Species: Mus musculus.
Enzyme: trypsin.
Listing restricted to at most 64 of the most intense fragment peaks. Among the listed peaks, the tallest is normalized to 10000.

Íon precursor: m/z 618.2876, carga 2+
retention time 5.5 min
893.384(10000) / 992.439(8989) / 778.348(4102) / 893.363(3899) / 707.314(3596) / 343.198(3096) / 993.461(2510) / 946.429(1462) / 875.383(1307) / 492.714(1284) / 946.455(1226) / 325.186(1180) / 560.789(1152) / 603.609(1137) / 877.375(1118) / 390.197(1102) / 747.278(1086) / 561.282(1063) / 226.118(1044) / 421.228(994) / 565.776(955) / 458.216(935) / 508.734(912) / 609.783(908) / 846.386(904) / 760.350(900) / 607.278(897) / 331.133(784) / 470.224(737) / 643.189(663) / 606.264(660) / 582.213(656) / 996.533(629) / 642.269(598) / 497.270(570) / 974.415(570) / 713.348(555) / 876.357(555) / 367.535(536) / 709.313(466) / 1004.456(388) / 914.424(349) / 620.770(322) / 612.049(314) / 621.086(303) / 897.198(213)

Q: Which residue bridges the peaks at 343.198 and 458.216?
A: That is a gap of 115.018, so it matches serine (S) with formylation (residue mass 115.027).

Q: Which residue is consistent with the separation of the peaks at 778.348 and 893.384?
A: The residue matching the gap of 115.036 is serine (S) with formylation, residue mass 115.027.

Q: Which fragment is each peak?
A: 226.118 -> b2-H2O; 325.186 -> b3-H2O; 343.198 -> b3; 390.197 -> y4; 458.216 -> b4; 606.264 -> y6; 609.783 -> p-NH3 2+; 707.314 -> y7; 760.350 -> y8-H2O; 778.348 -> y8; 846.386 -> b8; 875.383 -> y9-H2O; 876.357 -> y9-NH3; 893.384 -> y9; 974.415 -> y10-H2O; 992.439 -> y10

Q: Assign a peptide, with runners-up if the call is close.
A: DKVS[Formyl]ATESGGEK (prob. 90%)

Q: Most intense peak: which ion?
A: The ion at m/z 893.384 is y9, corresponding to the last 9 residues (SATESGGEK), charge 1+.

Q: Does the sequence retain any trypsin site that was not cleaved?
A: Uncut after K2; total 1.

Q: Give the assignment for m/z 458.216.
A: At m/z 458.216 the ion is b4, which denotes the first 4 residues (DKVS), charge 1+.